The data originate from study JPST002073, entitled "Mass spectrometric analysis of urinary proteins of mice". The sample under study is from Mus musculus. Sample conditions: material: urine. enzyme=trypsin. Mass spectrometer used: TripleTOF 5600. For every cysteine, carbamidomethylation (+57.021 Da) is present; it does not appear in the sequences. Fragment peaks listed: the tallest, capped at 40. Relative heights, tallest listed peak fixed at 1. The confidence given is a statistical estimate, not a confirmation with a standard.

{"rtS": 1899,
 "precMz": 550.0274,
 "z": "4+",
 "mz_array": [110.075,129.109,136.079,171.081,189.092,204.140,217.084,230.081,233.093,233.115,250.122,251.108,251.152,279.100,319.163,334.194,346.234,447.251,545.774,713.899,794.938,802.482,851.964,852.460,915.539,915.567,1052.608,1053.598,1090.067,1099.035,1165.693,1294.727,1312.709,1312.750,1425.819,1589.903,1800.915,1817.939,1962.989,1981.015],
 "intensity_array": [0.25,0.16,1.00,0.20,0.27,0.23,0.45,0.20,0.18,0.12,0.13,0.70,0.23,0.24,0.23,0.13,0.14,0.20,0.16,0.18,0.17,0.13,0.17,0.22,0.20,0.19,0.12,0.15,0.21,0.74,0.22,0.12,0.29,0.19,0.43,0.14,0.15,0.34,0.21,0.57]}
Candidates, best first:
#1 TDYDNYIM[Oxidation]IHLINKKDGK (prob. 0.99)
Formula: C97H153N25O31S
Monoisotopic mass: 2196.0885 Da
Error: -3.6 ppm
Backbone bonds with an ion: 12 of 17
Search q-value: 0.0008
Protein match: Major urinary protein 3 (Mup3, P04939)
Location: 117-134
Peak labels: 217.084 b2+ | 319.163 y3+ | 447.251 y4+ | 545.774 parent-NH3++++ | 794.938 y13++ | 802.482 y7+ | 851.964 y14++ | 852.460 y14++ M+1 | 915.567 y8+ | 1052.608 y9+ | 1165.693 y10+ | 1294.727 y11-H2O+ | 1312.750 y11+ | 1425.819 y12+ | 1800.915 y15-NH3+ | 1817.939 y15+ | 1962.989 y16-H2O+ | 1981.015 y16+